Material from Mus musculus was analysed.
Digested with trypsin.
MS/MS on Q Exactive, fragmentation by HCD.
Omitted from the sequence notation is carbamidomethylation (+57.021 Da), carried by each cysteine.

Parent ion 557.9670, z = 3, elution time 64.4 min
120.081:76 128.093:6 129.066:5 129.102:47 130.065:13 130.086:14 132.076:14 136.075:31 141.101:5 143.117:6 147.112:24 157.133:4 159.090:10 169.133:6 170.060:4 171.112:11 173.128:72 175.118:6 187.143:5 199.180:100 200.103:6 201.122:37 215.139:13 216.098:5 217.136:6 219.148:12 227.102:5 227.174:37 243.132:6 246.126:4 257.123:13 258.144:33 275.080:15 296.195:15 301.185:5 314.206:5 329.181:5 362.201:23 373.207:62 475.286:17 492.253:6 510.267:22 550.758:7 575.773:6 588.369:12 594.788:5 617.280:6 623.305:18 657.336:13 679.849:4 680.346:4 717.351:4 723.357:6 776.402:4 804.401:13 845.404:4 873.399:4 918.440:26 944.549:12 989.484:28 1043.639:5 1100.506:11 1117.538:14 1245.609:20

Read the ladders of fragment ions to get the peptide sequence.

The 3+ precursor ion, m/z 557.9670, has neutral mass 1670.879 Da.

Starting from water plus a proton (19.018), the y series reads from the C-terminus:
y1 147.112: +128.094 = K
y3 373.207: +226.095 = a gap that fits E + P (order open)
y4 510.267: +137.060 = H
y5 657.336: +147.069 = F
y6 804.401: +147.065 = F
y7 918.440: +114.039 = N
y8 989.484: +71.044 = A
y9 1117.538: +128.054 = Q
y? 1245.609: +128.071 = a gap that fits Q, or A + G (order open)
Subtracting the last y ion from MH+: 426.28 = an unread stretch

From a start of one proton (1.007), the b ions read from the N-terminal end:
b2 227.174: +226.167 = possibly L/I + L/I
b3 314.206: +87.032 = S

From b 314.206, y 1245.609 and the neutral mass: 113.08 = L/I

So far the sequence reads (226.167 Da)SL(128.071 Da)QANFFH(226.095 Da)K, with masses in place of the unread parts. Leu and Ile weigh the same, so both are written L.

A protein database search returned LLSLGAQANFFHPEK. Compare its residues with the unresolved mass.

226.167: LL, 226.168 by calculation
128.071: GA, 128.059 by calculation
226.095: PE, 226.095 by calculation
Whole peptide: calculated 1670.878 Da, measured 1670.879.

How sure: 0.99
Annotated peaks: y(1) (147.112), y(3) (373.207), y(4) (510.267), y(5) (657.336), y(6) (804.401), y(7) (918.440), y(8) (989.484), y(9) (1117.538), y(10)++ (594.788), y(11) (1245.609), y(11)++ (623.305), y(12)++ (679.849), y(13)++ (723.357), b(2) (227.174), b(3) (314.206), y(1)-H2O (129.102), y(1)-NH3 (130.086), y(2)-H2O (258.144), y(4)-H2O (492.253), y(9)-NH3 (1100.506), y(9)-NH3++ (550.758), b(3)-H2O (296.195), a(2) (199.180), GA internal (129.066), LG-CO internal (143.117), LG internal (171.112), LS-CO internal (173.128), AQ internal (200.103), LS internal (201.122), PE internal (227.102), GAQ internal (257.123), SLGA internal (329.181), F immonium (120.081), y(12)++ M+1 (680.346)